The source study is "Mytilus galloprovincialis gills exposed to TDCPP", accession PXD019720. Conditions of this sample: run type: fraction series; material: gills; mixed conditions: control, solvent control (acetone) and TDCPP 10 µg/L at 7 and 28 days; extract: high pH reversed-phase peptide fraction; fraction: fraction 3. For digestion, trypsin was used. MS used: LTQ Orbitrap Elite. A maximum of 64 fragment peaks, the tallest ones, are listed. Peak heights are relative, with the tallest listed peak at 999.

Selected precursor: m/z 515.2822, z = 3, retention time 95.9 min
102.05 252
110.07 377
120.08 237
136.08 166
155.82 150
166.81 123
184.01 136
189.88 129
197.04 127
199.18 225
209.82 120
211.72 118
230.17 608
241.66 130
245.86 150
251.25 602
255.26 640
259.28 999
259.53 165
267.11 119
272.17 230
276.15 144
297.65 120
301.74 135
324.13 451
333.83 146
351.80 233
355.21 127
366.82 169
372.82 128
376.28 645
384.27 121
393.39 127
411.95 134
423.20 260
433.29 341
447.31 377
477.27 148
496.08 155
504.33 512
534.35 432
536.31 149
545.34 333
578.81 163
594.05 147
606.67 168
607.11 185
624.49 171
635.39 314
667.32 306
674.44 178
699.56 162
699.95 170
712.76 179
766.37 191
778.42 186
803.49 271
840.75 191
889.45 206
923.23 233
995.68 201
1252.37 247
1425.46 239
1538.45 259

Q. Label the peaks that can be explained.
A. 376.28 -> y1, 447.31 -> y2, 534.35 -> y3, 635.39 -> y4, 267.11 -> b2, 324.13 -> b3, 423.20 -> b4, 667.32 -> b6, 102.05 -> a1, 110.07 -> imm(H), 120.08 -> imm(F), 230.17 -> cleaved tag

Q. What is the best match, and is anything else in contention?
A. EHGVPFLETSAK(+229.16) (confidence 0.99)